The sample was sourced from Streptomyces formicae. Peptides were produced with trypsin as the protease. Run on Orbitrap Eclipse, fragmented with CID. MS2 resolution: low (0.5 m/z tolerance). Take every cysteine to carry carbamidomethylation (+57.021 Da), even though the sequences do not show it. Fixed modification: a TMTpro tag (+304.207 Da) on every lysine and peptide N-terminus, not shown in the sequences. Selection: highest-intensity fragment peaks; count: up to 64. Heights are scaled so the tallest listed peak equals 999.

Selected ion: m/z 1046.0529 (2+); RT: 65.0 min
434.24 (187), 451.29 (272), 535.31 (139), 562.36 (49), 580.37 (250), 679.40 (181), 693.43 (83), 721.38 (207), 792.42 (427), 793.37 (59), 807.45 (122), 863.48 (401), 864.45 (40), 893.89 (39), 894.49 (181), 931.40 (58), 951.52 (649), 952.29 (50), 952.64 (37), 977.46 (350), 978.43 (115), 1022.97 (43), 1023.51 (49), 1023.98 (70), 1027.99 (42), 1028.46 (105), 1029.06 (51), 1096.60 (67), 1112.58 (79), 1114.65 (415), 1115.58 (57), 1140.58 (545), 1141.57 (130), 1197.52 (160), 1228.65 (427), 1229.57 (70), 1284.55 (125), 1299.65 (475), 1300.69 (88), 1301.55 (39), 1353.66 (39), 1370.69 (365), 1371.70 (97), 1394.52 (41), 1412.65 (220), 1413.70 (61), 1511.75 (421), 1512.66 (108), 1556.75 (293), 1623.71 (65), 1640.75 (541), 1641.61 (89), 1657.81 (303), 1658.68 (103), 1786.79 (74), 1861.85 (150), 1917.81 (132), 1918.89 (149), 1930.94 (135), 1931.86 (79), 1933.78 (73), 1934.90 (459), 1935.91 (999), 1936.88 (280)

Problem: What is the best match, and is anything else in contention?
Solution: ETWAANYGSQVEK
P(correct): 99%
Could also be: none

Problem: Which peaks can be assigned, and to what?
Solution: y6 at 951.52 | b7 at 1140.58 | b12 at 1640.75 | y9 at 1299.65 | y8 at 1228.65 | b4 at 792.42 | b11 at 1511.75 | y7 at 1114.65 | b5 at 863.48 | y10 at 1370.69 | b6 at 977.46 | y12 at 1657.81 | y11 at 1556.75 | y1 at 451.29 | y2 at 580.37 | b10 at 1412.65 | b3 at 721.38 | b1 at 434.24 | y3 at 679.40 | y5 at 894.49 | b8 at 1197.52 | b2 at 535.31 | b7 iso1 at 1141.57 | b9 at 1284.55 | y4 at 807.45 | b6 iso1 at 978.43 | b11 iso1 at 1512.66 | y12 iso1 at 1658.68 | y10 iso1 at 1371.70 | b12 iso1 at 1641.61 | y9 iso1 at 1300.69 | a3 at 693.43 | a7 at 1112.58 | y8 iso1 at 1229.57 | y7-H2O at 1096.60 | b12-NH3 at 1623.71 | b10 iso1 at 1413.70 | b4 iso1 at 793.37 | y7 iso1 at 1115.58 | y2-H2O at 562.36 | b10-H2O at 1394.52 | b5 iso1 at 864.45 | y10-NH3 at 1353.66

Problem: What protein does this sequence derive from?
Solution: Outer membrane stress sensor protease DegS (KY5_2774, A0A291Q840), residues 507 to 519.

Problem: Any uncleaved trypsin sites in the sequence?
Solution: No.

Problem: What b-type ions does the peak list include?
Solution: b1, b2, b3, b4, b5, b6, b7, b8, b9, b10, b11 and b12.

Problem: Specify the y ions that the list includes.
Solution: y1, y2, y3, y4, y5, y6, y7, y8, y9, y10, y11 and y12.